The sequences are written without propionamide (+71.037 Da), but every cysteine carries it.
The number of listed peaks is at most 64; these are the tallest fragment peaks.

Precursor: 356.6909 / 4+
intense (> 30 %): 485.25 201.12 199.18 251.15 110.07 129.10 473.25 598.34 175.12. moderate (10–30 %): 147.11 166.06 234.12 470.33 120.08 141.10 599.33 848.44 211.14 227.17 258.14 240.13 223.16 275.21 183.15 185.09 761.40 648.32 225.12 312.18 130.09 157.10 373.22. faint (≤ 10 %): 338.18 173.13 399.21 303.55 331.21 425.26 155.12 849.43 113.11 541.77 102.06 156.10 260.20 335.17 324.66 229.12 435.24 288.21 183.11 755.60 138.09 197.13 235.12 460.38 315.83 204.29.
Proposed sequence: DLLHPSLDEEKK (confidence 99%)
Mods: none
Theoretical neutral mass: 1422.7355 Da
Backbone bonds with an ion: 7 of 11
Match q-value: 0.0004
Order taken from the database: D1-L2, L3-H4, D8-E10
Ion assignments: 147.11 [y1] | 275.21 [y2] | 648.32 [y5] | 324.66 [y5^2] | 761.40 [y6] | 848.44 [y7] | 473.25 [y8^2] | 315.83 [y8^3] | 399.21 [y10^3] | 229.12 [b2] | 240.13 [b4^2] | 129.10 [y1-H2O] | 130.09 [y1-NH3] | 258.14 [y4-H2O^2] | 201.12 [a2] | 435.24 [internal LHPS] | 102.06 [imm. E] | 110.07 [imm. H]

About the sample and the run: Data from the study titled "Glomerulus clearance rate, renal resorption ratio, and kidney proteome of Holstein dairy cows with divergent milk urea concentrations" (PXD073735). Origin (species): Bos taurus. Conditions of this sample: strain: German Holstein; material: kidney cortex and medulla; medium: total mixed ration, 15% crude protein. Protein digestion was performed with trypsin. Instrument used: Q Exactive HF.